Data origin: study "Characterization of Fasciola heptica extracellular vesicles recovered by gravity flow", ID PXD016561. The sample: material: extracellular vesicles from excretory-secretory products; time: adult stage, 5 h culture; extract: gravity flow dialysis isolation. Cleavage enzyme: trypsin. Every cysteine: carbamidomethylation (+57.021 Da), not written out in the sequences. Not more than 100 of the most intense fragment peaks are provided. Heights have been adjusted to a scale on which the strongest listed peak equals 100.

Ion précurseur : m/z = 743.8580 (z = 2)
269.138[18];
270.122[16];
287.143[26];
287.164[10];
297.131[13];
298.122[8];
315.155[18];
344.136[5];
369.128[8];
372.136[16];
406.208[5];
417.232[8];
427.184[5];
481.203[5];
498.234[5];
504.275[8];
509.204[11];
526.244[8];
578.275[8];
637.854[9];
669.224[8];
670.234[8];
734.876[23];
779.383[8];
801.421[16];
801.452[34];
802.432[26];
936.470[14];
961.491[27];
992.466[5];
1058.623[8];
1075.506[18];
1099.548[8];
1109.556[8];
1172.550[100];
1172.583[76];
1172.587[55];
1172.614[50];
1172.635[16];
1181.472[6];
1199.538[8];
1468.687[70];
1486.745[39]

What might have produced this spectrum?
{"QWPNCPSISEIR": 0.99}

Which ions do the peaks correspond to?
{"y4": 504.275, "y7 +PSI": 801.452, "y8 +C": 961.491, "y9 +N": 1075.506, "y10 +P": 1172.583, "b4": 526.244, "b10": 1199.538, "y10-NH3++": 578.275, "b2-H2O": 297.131, "b2-NH3": 298.122, "b4-NH3": 509.204, "int. PNC": 372.136}

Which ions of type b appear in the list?
b4 and b10.

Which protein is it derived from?
Cathepsin B4 (D915_006393, A0A2H1C5U8), residues 95 to 106.